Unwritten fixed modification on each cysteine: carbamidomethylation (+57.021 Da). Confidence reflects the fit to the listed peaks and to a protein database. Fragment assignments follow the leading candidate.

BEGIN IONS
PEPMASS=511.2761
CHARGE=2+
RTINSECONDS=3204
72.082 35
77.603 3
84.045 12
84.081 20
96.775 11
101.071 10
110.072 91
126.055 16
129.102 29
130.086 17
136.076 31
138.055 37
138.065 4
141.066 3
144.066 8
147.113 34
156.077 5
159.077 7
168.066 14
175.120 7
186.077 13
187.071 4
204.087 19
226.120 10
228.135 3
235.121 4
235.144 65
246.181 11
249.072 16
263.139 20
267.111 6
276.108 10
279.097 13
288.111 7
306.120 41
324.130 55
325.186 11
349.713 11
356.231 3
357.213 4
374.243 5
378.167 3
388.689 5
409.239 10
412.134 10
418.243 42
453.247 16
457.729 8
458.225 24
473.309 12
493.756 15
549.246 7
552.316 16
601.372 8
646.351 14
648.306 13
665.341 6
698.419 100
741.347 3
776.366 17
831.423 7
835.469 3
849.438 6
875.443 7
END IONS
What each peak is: 147.113 is y1, 246.181 is y2, 374.243 is y3, 473.309 is y4, 601.372 is y5, 698.419 is y6, 349.713 is y6^2+, 835.469 is y7, 418.243 is y7^2+, 187.071 is b2, 324.130 is b3, 549.246 is b5, 648.306 is b6, 776.366 is b7, 388.689 is b7^2+, 875.443 is b8, 129.102 is y1-H2O, 130.086 is y1-NH3, 356.231 is y3-H2O, 357.213 is y3-NH3, 306.120 is b3-H2O, 159.077 is a2, 226.120 is internal PQ, 228.135 is internal QV, 235.121 is internal HP, 267.111 is internal EH, 325.186 is internal PQV, 453.247 is internal PQVQ, 552.316 is internal PQVQV, 72.082 is immonium V, 84.045 is immonium E-H2O, 84.081 is immonium K-NH3, 101.071 is immonium Q, 110.072 is immonium H
Likeliest peptide: GEHPQVQVK - 0.99
Chemical formula: C44H72N14O14
Calculated monoisotopic mass: 1020.5352 Da
Mass error: +2.4 ppm
Matched intensity: 62%
Precursor neutral mass: 1020.538 Da
Residues the ladder does not order: G1-E2

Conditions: Protein digestion was performed with trypsin. Mass spectrometer: Q Exactive. Fragmentation method: HCD.